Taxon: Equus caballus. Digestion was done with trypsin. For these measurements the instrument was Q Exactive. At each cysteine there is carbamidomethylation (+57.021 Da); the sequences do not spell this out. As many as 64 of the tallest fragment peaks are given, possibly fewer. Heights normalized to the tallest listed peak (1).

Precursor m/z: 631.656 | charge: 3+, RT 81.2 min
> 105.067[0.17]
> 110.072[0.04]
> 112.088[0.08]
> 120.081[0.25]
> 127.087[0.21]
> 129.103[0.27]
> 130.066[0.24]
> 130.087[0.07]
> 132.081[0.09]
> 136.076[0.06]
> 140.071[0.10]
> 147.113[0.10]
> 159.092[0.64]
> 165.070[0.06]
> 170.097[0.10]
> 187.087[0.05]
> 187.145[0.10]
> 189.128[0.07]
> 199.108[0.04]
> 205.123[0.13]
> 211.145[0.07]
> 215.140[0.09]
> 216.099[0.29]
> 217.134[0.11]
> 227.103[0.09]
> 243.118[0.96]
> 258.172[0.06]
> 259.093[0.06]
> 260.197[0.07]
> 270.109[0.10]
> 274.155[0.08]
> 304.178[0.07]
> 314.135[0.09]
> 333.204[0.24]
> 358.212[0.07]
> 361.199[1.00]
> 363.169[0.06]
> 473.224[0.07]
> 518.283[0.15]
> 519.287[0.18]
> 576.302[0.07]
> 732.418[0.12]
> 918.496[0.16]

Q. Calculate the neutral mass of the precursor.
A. Take the m/z, subtract 1.00728, multiply what remains by 3, and you get 1891.946 Da.

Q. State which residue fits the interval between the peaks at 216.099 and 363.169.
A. Gap: 147.070 | Match: phenylalanine (F) | Residue mass: 147.068

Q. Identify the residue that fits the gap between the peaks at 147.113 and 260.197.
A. Peak-to-peak difference 113.084; matches leucine or isoleucine (L/I), residue mass 113.084.

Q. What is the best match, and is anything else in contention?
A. SQFPESWLWTIEELK (prob. 99%)

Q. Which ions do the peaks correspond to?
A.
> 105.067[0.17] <?>
> 110.072[0.04] <?>
> 112.088[0.08] <?>
> 120.081[0.25] <immonium F>
> 127.087[0.21] <?>
> 129.103[0.27] <y1-H2O>
> 130.066[0.24] <?>
> 130.087[0.07] <y1-NH3>
> 132.081[0.09] <?>
> 136.076[0.06] <?>
> 140.071[0.10] <?>
> 147.113[0.10] <y1>
> 159.092[0.64] <immonium W>
> 165.070[0.06] <?>
> 170.097[0.10] <?>
> 187.087[0.05] <?>
> 187.145[0.10] <?>
> 189.128[0.07] <?>
> 199.108[0.04] <?>
> 205.123[0.13] <?>
> 211.145[0.07] <?>
> 215.140[0.09] <?>
> 216.099[0.29] <b2>
> 217.134[0.11] <?>
> 227.103[0.09] <?>
> 243.118[0.96] <?>
> 258.172[0.06] <?>
> 259.093[0.06] <?>
> 260.197[0.07] <y2>
> 270.109[0.10] <?>
> 274.155[0.08] <?>
> 304.178[0.07] <?>
> 314.135[0.09] <internal-PES>
> 333.204[0.24] <?>
> 358.212[0.07] <?>
> 361.199[1.00] <?>
> 363.169[0.06] <b3>
> 473.224[0.07] <internal-TIEE>
> 518.283[0.15] <y4>
> 519.287[0.18] <?>
> 576.302[0.07] <?>
> 732.418[0.12] <y6>
> 918.496[0.16] <y7>

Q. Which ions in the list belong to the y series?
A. y1, y2, y4, y6 and y7.

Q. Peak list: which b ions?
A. b2 and b3.

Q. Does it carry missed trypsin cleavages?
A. Missed sites: 0.